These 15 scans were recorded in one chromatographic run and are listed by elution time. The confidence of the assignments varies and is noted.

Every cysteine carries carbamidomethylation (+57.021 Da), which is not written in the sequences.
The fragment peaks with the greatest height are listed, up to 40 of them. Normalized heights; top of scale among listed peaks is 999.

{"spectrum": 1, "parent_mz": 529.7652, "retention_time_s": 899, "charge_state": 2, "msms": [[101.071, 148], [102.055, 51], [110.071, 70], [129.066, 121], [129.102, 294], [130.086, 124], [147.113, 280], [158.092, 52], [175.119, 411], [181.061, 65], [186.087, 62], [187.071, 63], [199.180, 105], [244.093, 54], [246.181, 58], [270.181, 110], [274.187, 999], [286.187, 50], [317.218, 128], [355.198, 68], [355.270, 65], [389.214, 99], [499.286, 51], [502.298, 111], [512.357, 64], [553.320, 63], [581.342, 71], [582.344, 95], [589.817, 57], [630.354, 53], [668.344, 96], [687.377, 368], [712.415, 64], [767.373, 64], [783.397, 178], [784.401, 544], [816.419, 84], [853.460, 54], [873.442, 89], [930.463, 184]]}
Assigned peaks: y_1 = 175.119, y_2 = 274.187, y_3 = 389.214, y_4 = 502.298, y_5 = 630.354, y_6 = 687.377, y_7 = 816.419, y_8 = 873.442, y_9 = 930.463, b_2 = 129.066, b_3 = 186.087, a_2 = 101.071, a_3 = 158.092, internal-GQ(deam) = 187.071, internal-GGQ(deam) = 244.093
Peptide: GAGGQ(deam)GQLDVR
Certainty: 98%
Other possibilities: n/a
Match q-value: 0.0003

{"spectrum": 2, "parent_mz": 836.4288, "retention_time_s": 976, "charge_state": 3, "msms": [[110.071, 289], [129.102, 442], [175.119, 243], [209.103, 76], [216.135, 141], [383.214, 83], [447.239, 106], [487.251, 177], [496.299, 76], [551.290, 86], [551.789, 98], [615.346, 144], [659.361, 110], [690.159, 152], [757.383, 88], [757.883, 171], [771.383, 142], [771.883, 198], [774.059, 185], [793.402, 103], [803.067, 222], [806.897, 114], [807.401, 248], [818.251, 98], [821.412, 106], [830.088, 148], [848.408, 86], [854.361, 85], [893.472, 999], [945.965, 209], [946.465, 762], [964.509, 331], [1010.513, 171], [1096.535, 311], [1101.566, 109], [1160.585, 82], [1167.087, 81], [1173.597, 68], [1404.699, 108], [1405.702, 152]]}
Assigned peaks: y_1 = 175.119, y_3 = 383.214, y_4 = 496.299, y_5 = 659.361, y_7 = 893.472, y_7++ = 447.239, y_8 = 964.509, y_9 = 1101.566, y_9++ = 551.290, y_16++ = 945.965, b_5 = 487.251, b_6 = 615.346, b_13 = 1404.699, b_14++ = 771.383, b_15++ = 806.897, precursor-NH3+++ = 830.088, internal-AH = 209.103, internal-SK = 216.135, imm(H) = 110.071, y_9++ isotope = 551.789, b_14++ isotope = 771.883, b_15++ isotope = 807.401, y_16++ isotope = 946.465, b_13 isotope = 1405.702
Peptide: VSKGDKPVTYEEAHAPHYIAHR selected as M+2
Certainty: 90%
Other possibilities: n/a
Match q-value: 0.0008

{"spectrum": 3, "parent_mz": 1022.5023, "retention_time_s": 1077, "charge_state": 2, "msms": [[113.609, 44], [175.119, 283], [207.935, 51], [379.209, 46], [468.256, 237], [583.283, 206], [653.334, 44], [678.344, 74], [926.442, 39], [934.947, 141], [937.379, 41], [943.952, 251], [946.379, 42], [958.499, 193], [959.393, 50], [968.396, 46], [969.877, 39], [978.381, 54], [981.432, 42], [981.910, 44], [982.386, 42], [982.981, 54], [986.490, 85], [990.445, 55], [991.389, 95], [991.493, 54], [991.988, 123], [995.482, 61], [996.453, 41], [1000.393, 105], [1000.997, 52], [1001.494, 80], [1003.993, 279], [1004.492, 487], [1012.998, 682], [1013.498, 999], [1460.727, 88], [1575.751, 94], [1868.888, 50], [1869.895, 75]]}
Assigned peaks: y_1 = 175.119, y_13 = 1460.727, y_14 = 1575.751, y_17++ = 943.952, b_4 = 468.256, b_5 = 583.283, b_17 = 1868.888, b_17++ = 934.947, b_17-NH3++ = 926.442, precursor-H2O++ = 1012.998, precursor-NH3++ = 1013.498, b_17 isotope = 1869.895
Peptide: RPVDDGGSEITGYHVERR selected as M+1
Certainty: 60%
Other possibilities: n/a

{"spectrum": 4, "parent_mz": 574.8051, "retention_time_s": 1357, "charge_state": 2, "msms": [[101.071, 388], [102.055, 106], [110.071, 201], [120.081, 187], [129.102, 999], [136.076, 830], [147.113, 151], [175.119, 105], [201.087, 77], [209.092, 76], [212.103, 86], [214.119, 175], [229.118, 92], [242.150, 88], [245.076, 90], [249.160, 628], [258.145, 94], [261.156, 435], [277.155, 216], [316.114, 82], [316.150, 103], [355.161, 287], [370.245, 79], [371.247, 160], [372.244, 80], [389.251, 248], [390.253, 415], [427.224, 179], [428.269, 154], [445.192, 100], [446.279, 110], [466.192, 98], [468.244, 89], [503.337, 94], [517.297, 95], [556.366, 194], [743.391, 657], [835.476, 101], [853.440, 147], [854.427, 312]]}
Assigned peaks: y_1 = 147.113, y_4 = 517.297, y_6 = 743.391, b_2 = 277.155, y_1-H2O = 129.102, y_2-H2O = 258.145, y_7-H2O = 853.440, y_7-H2O++ = 427.224, b_7-H2O = 854.427, a_2 = 249.160, internal-QPE = 355.161, internal-LQPE = 468.244, imm(Q) = 101.071, imm(E) = 102.055, imm(Y) = 136.076
Peptide: YLQPEQIEK selected as M+1
Certainty: 98%
Other possibilities: n/a
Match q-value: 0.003

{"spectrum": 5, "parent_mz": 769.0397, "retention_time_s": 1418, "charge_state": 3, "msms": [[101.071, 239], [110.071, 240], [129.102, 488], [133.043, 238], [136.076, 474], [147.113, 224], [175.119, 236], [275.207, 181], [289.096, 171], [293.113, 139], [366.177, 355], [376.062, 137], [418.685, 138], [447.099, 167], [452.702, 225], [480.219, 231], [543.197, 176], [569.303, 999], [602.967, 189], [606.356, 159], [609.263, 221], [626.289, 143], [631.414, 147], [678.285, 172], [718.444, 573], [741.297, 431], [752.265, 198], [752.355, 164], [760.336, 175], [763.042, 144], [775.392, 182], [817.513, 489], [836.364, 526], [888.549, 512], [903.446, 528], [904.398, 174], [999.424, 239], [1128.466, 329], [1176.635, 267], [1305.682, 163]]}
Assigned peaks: y_1 = 147.113, y_2 = 275.207, y_6 = 631.414, y_7 = 718.444, y_8 = 817.513, y_9 = 888.549, y_11 = 1176.635, y_12 = 1305.682, b_8 = 836.364, b_8++ = 418.685, b_9 = 999.424, b_10 = 1128.466, y_1-H2O = 129.102, internal-CQ = 289.096, internal-YE = 293.113, imm(Q) = 101.071, imm(H) = 110.071, imm(C(cam)) = 133.043, imm(Y) = 136.076
Peptide: AAQHDQGQYECQAVSSLGVKK selected as M+1
Certainty: 90%
Other possibilities: n/a
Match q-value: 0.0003

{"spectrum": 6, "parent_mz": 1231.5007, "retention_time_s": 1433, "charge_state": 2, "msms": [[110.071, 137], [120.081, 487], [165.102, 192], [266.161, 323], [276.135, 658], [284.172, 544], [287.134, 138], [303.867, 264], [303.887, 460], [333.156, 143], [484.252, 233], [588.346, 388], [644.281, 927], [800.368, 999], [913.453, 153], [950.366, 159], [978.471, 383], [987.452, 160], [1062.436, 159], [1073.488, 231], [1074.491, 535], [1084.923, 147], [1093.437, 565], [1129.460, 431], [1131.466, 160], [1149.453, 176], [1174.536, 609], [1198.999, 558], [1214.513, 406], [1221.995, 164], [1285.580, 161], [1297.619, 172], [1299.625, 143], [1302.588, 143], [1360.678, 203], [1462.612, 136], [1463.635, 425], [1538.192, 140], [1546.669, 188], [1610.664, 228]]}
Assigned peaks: y_2 = 284.172, y_4 = 484.252, y_5 = 644.281, y_7 = 800.368, y_8 = 913.453, y_9 = 1073.488, y_10 = 1174.536, y_11 = 1302.588, y_12 = 1462.612, b_2 = 276.135, b_3 = 333.156, y_2-H2O = 266.161, y_11-NH3 = 1285.580, precursor-NH3++ = 1221.995, internal-GQT = 287.134, imm(H) = 110.071, imm(F) = 120.081, y_9 isotope = 1074.491
Peptide: FQGQTCEM(ox)CQTCLGVCAEHK selected as M+2
Certainty: 99%
Other possibilities: n/a
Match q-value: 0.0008

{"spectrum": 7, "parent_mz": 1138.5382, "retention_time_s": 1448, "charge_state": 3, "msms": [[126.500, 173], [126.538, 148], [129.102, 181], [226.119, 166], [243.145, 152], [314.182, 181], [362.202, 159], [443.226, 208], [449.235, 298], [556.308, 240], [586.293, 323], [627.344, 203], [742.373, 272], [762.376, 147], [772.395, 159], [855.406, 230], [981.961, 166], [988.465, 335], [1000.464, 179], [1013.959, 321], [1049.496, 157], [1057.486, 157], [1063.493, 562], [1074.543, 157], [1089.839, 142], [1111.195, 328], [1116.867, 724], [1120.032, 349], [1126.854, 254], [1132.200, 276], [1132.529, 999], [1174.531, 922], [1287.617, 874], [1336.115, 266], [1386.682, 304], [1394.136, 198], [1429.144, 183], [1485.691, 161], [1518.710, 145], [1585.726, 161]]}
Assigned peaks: y_4 = 362.202, y_5 = 449.235, y_6 = 586.293, y_8 = 772.395, y_10 = 988.465, y_12 = 1174.531, y_13 = 1287.617, y_14 = 1386.682, y_15++ = 762.376, y_17++ = 855.406, y_26++ = 1336.115, y_28++ = 1429.144, y_29++ = 1485.691, y_31++ = 1585.726, y_31+++ = 1057.486, b_2 = 243.145, b_3 = 314.182, b_4 = 443.226, b_5 = 556.308, b_6 = 627.344, b_7 = 742.373, b_19++ = 1013.959, b_20++ = 1063.493, b_21++ = 1120.032, y_1-H2O = 129.102, b_2-NH3 = 226.119, precursor-CH4SO+++ = 1116.867, precursor-H2O+++ = 1132.200, precursor-NH3+++ = 1132.529
Peptide: NKAELADSM(ox)KNEAGIDEGHVIGESESVHSGASK selected as M+1
Certainty: 99%
Other possibilities: n/a
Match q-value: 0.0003

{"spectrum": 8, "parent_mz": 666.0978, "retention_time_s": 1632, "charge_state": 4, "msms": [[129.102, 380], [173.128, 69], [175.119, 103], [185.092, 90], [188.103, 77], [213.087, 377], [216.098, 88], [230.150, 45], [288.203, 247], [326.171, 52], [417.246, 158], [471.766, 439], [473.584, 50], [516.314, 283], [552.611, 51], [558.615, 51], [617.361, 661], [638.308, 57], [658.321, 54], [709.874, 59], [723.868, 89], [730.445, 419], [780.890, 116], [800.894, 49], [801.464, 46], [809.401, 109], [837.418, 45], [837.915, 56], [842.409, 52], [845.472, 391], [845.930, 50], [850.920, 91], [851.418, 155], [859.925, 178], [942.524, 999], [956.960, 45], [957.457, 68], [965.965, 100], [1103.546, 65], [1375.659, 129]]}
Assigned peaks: y_1 = 175.119, y_2 = 288.203, y_3 = 417.246, y_4 = 516.314, y_5 = 617.361, y_6 = 730.445, y_7 = 845.472, y_8 = 942.524, y_8++ = 471.766, b_2 = 216.098, b_12++ = 723.868, b_13++ = 780.890, b_14++ = 809.401, b_15++ = 859.925, b_17++ = 965.965, b_11-H2O++ = 658.321, b_14-NH3++ = 800.894, b_15-H2O++ = 850.920, b_15-NH3++ = 851.418, b_17-H2O++ = 956.960, b_17-NH3++ = 957.457, a_2 = 188.103, internal-PD-CO = 185.092, internal-PD = 213.087, internal-TK = 230.150, internal-PDI = 326.171
Peptide: NTKPYRKDENSINGTPDITVEIR selected as M+1
Certainty: 99%
Other possibilities: n/a
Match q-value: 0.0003

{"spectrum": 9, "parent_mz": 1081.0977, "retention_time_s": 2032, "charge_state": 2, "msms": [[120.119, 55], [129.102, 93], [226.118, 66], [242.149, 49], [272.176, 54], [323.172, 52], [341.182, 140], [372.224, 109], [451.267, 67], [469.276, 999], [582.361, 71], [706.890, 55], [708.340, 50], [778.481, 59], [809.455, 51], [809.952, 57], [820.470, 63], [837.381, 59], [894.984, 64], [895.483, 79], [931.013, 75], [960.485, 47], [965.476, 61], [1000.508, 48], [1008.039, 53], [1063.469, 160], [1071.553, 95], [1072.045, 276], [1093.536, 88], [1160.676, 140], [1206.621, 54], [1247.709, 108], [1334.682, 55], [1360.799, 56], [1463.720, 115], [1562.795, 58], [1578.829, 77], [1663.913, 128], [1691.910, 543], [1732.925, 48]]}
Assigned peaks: y_3 = 372.224, y_4 = 469.276, y_5 = 582.361, y_7 = 778.481, y_10 = 1160.676, y_11 = 1247.709, y_12 = 1360.799, y_14++ = 809.455, y_15 = 1732.925, y_16++ = 931.013, b_8 = 1000.508, b_13 = 1578.829, b_14 = 1691.910, b_15++ = 894.984, y_1-H2O = 129.102, y_4-H2O = 451.267, a_2 = 272.176, a_14 = 1663.913, internal-PQ = 226.118, internal-PPQ = 323.172, y_14++ isotope = 809.952, b_15++ isotope = 895.483
Peptide: WLKDQELSPREPVLPPQK selected as M+1
Certainty: 99%
Other possibilities: n/a
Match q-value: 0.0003

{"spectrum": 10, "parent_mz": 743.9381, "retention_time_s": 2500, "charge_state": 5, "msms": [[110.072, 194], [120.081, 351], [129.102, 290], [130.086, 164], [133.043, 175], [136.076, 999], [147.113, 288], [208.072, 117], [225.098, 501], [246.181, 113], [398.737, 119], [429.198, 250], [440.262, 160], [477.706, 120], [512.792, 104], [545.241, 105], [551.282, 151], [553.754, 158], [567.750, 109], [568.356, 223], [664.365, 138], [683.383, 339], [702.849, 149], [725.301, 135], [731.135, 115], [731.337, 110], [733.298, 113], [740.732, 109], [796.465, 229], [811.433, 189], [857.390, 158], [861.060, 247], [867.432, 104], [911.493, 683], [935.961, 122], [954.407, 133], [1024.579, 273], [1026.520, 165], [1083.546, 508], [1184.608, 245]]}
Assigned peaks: y_1 = 147.113, y_2 = 246.181, y_4 = 440.262, y_5 = 568.356, y_6 = 683.383, y_7 = 796.465, y_7++ = 398.737, y_8 = 911.493, y_9 = 1024.579, y_9++ = 512.792, y_12++ = 702.849, y_15++ = 867.432, y_16++ = 935.961, y_22+++ = 861.060, b_2 = 225.098, b_7 = 857.390, b_7++ = 429.198, b_9++ = 567.750, b_12++ = 725.301, b_18+++ = 733.298, y_1-H2O = 129.102, y_1-NH3 = 130.086, b_8-NH3 = 954.407, b_8-NH3++ = 477.706, imm(H) = 110.072, imm(F) = 120.081, imm(C(cam)) = 133.043, imm(Y) = 136.076
Peptide: SHNKQFDNYGEEFTM(ox)HDTIGCYLDIDKGHVK selected as M+1
Certainty: 98%
Other possibilities: n/a
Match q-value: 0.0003

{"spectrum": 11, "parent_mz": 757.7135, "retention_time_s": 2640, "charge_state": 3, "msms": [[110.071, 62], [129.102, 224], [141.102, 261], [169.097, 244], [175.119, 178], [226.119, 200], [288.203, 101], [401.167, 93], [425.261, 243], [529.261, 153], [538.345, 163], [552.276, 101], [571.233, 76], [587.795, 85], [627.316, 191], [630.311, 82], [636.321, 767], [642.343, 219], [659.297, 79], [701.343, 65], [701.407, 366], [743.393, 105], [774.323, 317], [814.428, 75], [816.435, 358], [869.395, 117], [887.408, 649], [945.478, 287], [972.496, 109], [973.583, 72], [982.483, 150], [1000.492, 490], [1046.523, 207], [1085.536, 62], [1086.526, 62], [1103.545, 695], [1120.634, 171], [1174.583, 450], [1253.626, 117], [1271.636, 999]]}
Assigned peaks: y_1 = 175.119, y_2 = 288.203, y_3 = 425.261, y_4 = 538.345, y_5 = 701.407, y_6 = 816.435, y_7 = 945.478, y_8 = 1046.523, y_9 = 1103.545, y_9++ = 552.276, y_10 = 1174.583, y_10++ = 587.795, y_11 = 1271.636, y_11++ = 636.321, b_7 = 659.297, b_8 = 774.323, b_9 = 887.408, b_10 = 1000.492, y_9-H2O = 1085.536, y_9-NH3 = 1086.526, y_11-H2O = 1253.626, y_11-H2O++ = 627.316, b_9-H2O = 869.395, b_10-H2O = 982.483, a_10 = 972.496, internal-PA-CO = 141.102, internal-PA = 169.097, internal-PAG = 226.119, internal-GDDL = 401.167, internal-PAGTED = 571.233, imm(H) = 110.071
Peptide: ADATKGDDLLPAGTEDYIHIR
Certainty: 99%
Other possibilities: n/a
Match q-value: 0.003

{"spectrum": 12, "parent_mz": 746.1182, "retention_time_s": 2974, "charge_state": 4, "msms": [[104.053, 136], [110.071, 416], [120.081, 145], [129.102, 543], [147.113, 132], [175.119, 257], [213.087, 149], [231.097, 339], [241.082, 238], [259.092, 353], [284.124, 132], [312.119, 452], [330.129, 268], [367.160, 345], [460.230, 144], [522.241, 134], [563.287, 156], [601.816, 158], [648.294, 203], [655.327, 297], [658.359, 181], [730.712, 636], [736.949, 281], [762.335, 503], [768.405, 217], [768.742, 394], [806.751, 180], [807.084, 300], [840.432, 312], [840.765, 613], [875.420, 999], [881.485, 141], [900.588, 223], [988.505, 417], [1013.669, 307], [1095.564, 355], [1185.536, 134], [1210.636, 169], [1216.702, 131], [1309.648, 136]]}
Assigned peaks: y_1 = 175.119, y_6 = 648.294, y_7 = 762.335, y_8 = 875.420, y_9 = 988.505, y_10++ = 563.287, y_12 = 1309.648, y_12++ = 655.327, y_21++ = 1095.564, y_21+++ = 730.712, y_22+++ = 768.405, y_23+++ = 806.751, y_24+++ = 840.432, b_2 = 259.092, b_3 = 330.129, b_2-H2O = 241.082, b_3-H2O = 312.119, a_2 = 231.097, imm(M) = 104.053, imm(H) = 110.071, y_22+++ isotope = 768.742, y_23+++ isotope = 807.084, y_24+++ isotope = 840.765
Peptide: EEAMTDLPAGDRLTGIPSHILNSSPSDR selected as M+2
Certainty: 99%
Other possibilities: n/a
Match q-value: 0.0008

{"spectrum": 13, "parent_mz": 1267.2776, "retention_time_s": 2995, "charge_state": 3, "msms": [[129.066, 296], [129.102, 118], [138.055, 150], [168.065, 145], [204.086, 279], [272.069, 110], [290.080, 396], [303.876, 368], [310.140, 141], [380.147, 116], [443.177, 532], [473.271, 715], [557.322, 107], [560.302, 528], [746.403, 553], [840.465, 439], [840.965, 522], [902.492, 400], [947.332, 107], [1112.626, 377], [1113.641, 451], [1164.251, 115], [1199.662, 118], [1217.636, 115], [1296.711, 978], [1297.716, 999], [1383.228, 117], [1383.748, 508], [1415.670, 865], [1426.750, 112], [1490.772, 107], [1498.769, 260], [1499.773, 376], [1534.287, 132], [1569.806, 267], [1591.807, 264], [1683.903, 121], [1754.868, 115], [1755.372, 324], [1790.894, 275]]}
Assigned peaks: y_4 = 473.271, y_5 = 560.302, y_7 = 746.403, y_9 = 902.492, y_11 = 1112.626, y_12 = 1199.662, y_13 = 1296.711, y_14 = 1383.748, y_15 = 1498.769, y_16 = 1569.806, b_2 = 290.080, b_9 = 947.332, y_1-H2O = 129.102, b_2-H2O = 272.069, internal-GA = 129.066, internal-PTED = 443.177, y_13 isotope = 1297.716, y_15 isotope = 1499.773
Peptide: ECPTEDSGASATASSKGTLTYLADSPSPLGVSVSPQTK selected as M+3
Certainty: 90%
Other possibilities: n/a
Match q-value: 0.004

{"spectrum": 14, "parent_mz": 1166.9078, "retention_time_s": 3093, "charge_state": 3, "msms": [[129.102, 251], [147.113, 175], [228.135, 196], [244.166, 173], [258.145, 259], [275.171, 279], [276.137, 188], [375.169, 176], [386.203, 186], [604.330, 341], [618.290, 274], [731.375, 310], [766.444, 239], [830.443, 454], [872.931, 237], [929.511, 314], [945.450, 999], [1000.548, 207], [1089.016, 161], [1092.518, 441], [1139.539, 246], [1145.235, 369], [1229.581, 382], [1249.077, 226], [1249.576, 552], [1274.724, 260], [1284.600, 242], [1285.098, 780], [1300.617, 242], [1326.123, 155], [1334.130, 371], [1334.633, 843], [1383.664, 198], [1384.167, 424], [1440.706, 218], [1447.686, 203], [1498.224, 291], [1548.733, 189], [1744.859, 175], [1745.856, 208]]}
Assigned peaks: y_1 = 147.113, y_2 = 275.171, y_5 = 604.330, y_8 = 945.450, y_9 = 1092.518, y_10 = 1229.581, y_11 = 1300.617, y_12 = 1447.686, y_13 = 1548.733, y_15 = 1744.859, y_15++ = 872.931, y_22++ = 1249.077, y_23++ = 1284.600, y_24++ = 1334.130, y_25++ = 1383.664, b_2 = 228.135, b_3 = 375.169, b_5 = 618.290, b_6 = 731.375, b_7 = 830.443, b_8 = 929.511, b_9 = 1000.548, y_1-H2O = 129.102, y_2-NH3 = 258.145, y_3-H2O = 386.203, b_7-CH4SO = 766.444, internal-M(ox)K = 276.137, y_22++ isotope = 1249.576, y_23++ isotope = 1285.098, y_24++ isotope = 1334.633, y_25++ isotope = 1384.167, y_15 isotope = 1745.856
Peptide: INM(ox)KDLVVAYGTTENSPVTFAHFPEDTVEQK selected as M+2
Certainty: 98%
Other possibilities: n/a
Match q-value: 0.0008

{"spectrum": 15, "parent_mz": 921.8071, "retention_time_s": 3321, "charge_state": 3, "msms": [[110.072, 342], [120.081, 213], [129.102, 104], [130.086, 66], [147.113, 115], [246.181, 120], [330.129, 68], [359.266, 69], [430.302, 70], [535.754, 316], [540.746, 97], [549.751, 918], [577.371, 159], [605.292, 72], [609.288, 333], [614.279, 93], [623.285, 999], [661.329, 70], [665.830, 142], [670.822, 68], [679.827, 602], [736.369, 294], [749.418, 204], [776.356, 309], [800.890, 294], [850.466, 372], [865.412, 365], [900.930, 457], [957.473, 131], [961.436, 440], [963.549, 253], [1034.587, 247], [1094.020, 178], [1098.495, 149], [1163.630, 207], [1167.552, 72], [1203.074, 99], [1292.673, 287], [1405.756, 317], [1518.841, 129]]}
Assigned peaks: y_1 = 147.113, y_2 = 246.181, y_3 = 359.266, y_4 = 430.302, y_5 = 577.371, y_7 = 749.418, y_8 = 850.466, y_9 = 963.549, y_10 = 1034.587, y_11 = 1163.630, y_12 = 1292.673, y_13 = 1405.756, y_14 = 1518.841, b_5 = 661.329, b_6 = 776.356, b_8 = 961.436, b_9 = 1098.495, b_9++ = 549.751, b_10++ = 623.285, b_11++ = 679.827, b_12++ = 736.369, b_13++ = 800.890, b_14++ = 865.412, b_15++ = 900.930, b_16++ = 957.473, b_19++ = 1094.020, b_20++ = 1167.552, b_21++ = 1203.074, y_1-H2O = 129.102, y_1-NH3 = 130.086, b_9-H2O++ = 540.746, b_10-H2O++ = 614.279, b_11-H2O++ = 670.822, internal-EEA = 330.129, imm(H) = 110.072, imm(F) = 120.081
Peptide: EVREFN(deam)GQHFILEEAITGDFALVK
Certainty: 98%
Other possibilities: n/a
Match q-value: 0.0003

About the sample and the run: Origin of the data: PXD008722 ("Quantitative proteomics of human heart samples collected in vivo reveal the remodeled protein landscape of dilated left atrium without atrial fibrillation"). Species sampled: Homo sapiens. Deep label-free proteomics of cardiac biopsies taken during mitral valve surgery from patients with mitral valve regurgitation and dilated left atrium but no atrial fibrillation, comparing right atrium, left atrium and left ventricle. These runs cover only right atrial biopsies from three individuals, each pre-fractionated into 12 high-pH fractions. Digestion of the proteins employed trypsin. Mass spectrometer Q Exactive, fragmentation HCD.